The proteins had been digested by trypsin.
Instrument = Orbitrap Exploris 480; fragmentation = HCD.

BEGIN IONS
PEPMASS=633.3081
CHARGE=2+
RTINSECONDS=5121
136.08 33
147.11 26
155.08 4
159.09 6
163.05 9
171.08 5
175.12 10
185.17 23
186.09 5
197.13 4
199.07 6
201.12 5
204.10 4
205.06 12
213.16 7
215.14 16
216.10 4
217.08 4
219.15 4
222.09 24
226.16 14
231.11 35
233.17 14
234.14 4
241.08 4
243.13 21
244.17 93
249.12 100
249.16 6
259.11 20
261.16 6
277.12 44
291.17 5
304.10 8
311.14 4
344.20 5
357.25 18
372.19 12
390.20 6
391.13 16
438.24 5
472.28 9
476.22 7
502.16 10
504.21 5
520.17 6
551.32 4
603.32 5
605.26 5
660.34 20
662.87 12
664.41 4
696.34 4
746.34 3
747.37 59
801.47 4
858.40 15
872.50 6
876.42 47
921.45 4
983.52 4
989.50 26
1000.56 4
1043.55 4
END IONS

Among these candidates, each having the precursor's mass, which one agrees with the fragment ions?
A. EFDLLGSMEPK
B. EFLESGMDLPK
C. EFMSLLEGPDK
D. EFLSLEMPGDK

It's B: EFLESGMDLPK. Matched ions (b and y): 4 for A, 11 for B, 3 for C and 5 for D.

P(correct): 99%
Explained peaks: y(1)+ at 147.11; int. ES-H2O at 199.07; int. LE-CO at 215.14; int. ES at 217.08; y(2)-H2O+ at 226.16; int. FL-CO at 233.17; int. LE at 243.13; y(2)+ at 244.17; a(2)+ at 249.12; b(2)-H2O+ at 259.11; int. FL at 261.16; b(2)+ at 277.12; int. GMD at 304.10; y(3)+ at 357.25; b(3)-H2O+ at 372.19; b(3)+ at 390.20; int. SGMD at 391.13; y(4)+ at 472.28; y(5)+ at 603.32; y(6)+ at 660.34; y(7)+ at 747.37; y(8)-H2O+ at 858.40; y(8)+ at 876.42; y(9)+ at 989.50
Likely co-fragmented peptide: VIQSGANDIQAHLLFGSK, charge 3, m/z 633.34; its peaks: b(2)+ at 213.16; y(2)+ at 234.14; y(3)+ at 291.17; y(4)+ at 438.24; y(5)+ at 551.32; y(6)+ at 664.41; y(7)+ at 801.47; y(8)+ at 872.50; y(9)+ at 1000.56